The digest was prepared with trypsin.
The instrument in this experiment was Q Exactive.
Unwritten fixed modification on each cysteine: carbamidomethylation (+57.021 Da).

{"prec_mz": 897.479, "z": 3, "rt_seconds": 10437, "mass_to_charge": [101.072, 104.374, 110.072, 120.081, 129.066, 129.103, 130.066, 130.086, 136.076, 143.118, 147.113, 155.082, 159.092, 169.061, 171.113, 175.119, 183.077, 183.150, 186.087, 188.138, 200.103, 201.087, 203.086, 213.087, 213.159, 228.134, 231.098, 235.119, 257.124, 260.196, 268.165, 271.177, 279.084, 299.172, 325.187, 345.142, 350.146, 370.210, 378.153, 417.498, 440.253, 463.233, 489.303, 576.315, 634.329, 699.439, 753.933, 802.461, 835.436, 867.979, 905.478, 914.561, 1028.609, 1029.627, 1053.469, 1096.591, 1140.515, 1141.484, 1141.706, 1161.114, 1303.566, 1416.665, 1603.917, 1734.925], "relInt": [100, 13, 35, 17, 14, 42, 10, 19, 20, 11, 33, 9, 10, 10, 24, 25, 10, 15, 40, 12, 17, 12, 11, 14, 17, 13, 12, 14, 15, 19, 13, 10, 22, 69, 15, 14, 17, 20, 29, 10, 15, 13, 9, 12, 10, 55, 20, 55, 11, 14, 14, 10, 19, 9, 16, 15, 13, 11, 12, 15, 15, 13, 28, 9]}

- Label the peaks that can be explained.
  101.072 immonium Q, 110.072 immonium H, 129.103 y1-H2O, 130.086 y1-NH3, 143.118 a2, 147.113 y1, 171.113 b2, 183.077 AE-H2O internal, 186.087 GQ internal, 200.103 QA internal, 201.087 AE internal, 213.087 ET-H2O internal, 228.134 NL internal, 231.098 ET internal, 235.119 PH internal, 257.124 GQA internal, 260.196 y2, 271.177 a3, 299.172 b3, 345.142 TEN internal, 350.146 PHD internal, 370.210 b4, 440.253 PISAA internal, 463.233 PHDL internal, 489.303 y5, 576.315 PHDLI internal, 699.439 y7, 753.933 y14²⁺, 802.461 y15²⁺, 867.979 y16²⁺, 914.561 y9, 1028.609 y10, 1096.591 y20²⁺, 1161.114 y21²⁺, 1603.917 y15

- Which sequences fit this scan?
  LGQAETENLMPHDLINSKPISAAIK (99%)

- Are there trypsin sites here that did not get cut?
  None present.

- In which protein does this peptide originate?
  DNA-directed RNA polymerase subunit beta (rpoB, Q7WRD9), residues 485 to 509.